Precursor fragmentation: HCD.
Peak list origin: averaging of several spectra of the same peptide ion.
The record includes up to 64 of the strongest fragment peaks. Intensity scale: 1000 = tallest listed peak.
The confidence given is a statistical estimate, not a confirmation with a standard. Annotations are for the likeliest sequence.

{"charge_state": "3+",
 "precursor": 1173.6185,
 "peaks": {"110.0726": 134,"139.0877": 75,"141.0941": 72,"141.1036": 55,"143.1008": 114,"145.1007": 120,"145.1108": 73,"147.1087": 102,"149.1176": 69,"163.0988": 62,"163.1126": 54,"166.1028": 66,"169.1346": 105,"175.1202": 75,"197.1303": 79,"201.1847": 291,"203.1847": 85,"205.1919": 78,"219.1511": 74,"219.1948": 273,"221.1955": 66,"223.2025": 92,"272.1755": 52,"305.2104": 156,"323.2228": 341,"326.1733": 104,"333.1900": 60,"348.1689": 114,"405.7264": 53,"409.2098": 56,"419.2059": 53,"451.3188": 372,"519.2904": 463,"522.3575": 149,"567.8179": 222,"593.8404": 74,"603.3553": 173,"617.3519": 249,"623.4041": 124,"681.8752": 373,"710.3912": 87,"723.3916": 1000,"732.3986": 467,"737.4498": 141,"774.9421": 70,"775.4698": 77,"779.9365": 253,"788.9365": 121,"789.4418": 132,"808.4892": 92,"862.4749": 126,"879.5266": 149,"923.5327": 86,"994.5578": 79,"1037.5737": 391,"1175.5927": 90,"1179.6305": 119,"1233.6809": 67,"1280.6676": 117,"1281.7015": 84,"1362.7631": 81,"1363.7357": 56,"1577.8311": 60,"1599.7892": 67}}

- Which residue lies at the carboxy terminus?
  Lysine, written K.

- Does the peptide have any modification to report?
  Yes. Modification list: an iTRAQ 8-plex tag on the N-terminus, cyclisation to pyroglutamate on Q1 and an iTRAQ 8-plex tag on K28.

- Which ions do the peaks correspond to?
  451.3188,y1 +K(itraq8)
522.3575,y2 +A
623.4041,y3 +T
737.4498,y4 +N
808.4892,y5 +A
879.5266,y6 +A
994.5578,y7 +D
1179.6305,y9 +GQ
1280.6676,y10 +T
405.7264,b5++
923.5327,b6 +I
1037.5737,b7 +N
519.2904,b7++
567.8179,b8++ +P
1233.6809,b9 +V
617.3519,b9++
681.8752,b10++ +E
732.3986,b11++ +T
788.9365,b12++ +L
862.4749,b13++ +F
779.9365,b12-H2O++
169.1346,internal PV-CO
197.1303,internal PV
326.1733,internal PVE
110.0726,imm. H
305.2104,intact tag
789.4418,b12++ isotope

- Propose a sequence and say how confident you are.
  {"(itraq8)-Q(pyro)VHASINPVETLFVVDAMTGQDAANTAK(itraq8)": 0.99}

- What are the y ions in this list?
  y1, y2, y3, y4, y5, y6, y7, y9 and y10.

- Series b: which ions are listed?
  b5, b6, b7, b8, b9, b10, b11, b12 and b13.

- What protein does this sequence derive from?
  Signal recognition particle protein (ffh, P0AGD7), residues 207 to 234.

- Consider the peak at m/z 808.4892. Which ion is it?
  Peak m/z 808.4892 -> y5: the last 5 residues (ANTAK), charge 1+.